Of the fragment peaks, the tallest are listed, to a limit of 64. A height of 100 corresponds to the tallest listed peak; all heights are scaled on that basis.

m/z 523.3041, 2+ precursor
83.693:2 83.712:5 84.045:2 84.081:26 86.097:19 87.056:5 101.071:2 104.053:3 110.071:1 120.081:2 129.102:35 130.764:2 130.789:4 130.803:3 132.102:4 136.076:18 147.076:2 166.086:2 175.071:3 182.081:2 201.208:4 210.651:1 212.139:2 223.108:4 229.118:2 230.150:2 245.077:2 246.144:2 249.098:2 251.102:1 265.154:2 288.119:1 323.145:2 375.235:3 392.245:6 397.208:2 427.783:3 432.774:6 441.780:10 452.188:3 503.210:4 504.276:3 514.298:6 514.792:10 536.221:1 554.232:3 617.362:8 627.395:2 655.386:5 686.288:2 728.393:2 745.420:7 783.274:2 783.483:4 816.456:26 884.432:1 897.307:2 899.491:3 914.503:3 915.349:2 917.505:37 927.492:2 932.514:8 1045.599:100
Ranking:
1. KTAQLERSL	very strong
PTMs: none; Elemental formula: C44H80N14O15; Calculated monoisotopic mass: 1044.5928 Da; Mass error: +0.8 ppm; Protein match: Plectin (PLEC, Q15149); Species: Homo sapiens; Residues the ladder does not order: R7-S8
Peak identities: 84.05 = imm(E-H2O); 84.08 = imm(K-NH3); 86.10 = imm(L/I); 101.07 = imm(Q); 132.10 = y(1); 212.14 = b(2)-H2O; 230.15 = b(2); 375.24 = y(3); 504.28 = y(4); 514.30 = precursor-H2O²⁺; 514.79 = precursor-NH3²⁺; 617.36 = y(5); 728.39 = y(6)-NH3; 745.42 = y(6); 816.46 = y(7); 899.49 = y(8)-H2O; 914.50 = b(8); 917.51 = y(8); 1045.60 = precursor

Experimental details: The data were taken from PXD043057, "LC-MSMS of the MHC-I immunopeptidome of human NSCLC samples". Biological source: Homo sapiens. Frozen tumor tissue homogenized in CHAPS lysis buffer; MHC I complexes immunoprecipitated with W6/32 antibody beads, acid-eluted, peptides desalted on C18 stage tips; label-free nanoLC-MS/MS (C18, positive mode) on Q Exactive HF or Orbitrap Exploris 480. Recorded for this sample: material: lung tumor tissue; clinical group: non-small cell lung carcinoma; extract: MHC class I immunoprecipitation (W6/32), eluted peptides. Sample preparation did not include digestion with a protease.